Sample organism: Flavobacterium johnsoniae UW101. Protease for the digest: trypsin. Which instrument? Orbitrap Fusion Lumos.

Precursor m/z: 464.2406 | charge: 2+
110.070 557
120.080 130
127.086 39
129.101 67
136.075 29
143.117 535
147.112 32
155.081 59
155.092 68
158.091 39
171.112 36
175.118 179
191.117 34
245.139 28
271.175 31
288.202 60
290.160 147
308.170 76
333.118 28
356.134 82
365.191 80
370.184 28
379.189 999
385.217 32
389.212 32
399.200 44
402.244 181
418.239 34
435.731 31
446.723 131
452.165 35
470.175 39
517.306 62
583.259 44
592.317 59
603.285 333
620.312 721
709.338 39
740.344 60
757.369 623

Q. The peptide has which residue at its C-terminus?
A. Residue: arginine (R).

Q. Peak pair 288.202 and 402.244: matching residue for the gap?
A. Difference 114.042, in line with asparagine (N) (residue mass 114.043).

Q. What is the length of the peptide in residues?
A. It has 7 residues.

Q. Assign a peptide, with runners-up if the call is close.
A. GIHW[+31.9898]NIR
Reliability: 0.90
Runners-up: nothing close

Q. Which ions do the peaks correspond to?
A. 175.118 = y(1) +R, 288.202 = y(2) +I, 402.244 = y(3) +N, 620.312 = y(4) +W[+31.9898], 757.369 = y(5) +H, 379.189 = y(5)^2+, 435.731 = y(6)^2+ +I, 171.112 = b(2) +GI, 308.170 = b(3) +H, 158.091 = y(1)-NH3, 271.175 = y(2)-NH3, 385.217 = y(3)-NH3, 603.285 = y(4)-NH3, 740.344 = y(5)-NH3, 290.160 = b(3)-H2O, 143.117 = a(2), 333.118 = int(W[+31.9898]N), 356.134 = int(HW[+31.9898]), 470.175 = int(HW[+31.9898]N), 583.259 = int(IHW[+31.9898]N), 110.070 = Imm-H

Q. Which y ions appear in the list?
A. y1, y2, y3, y4, y5 and y6.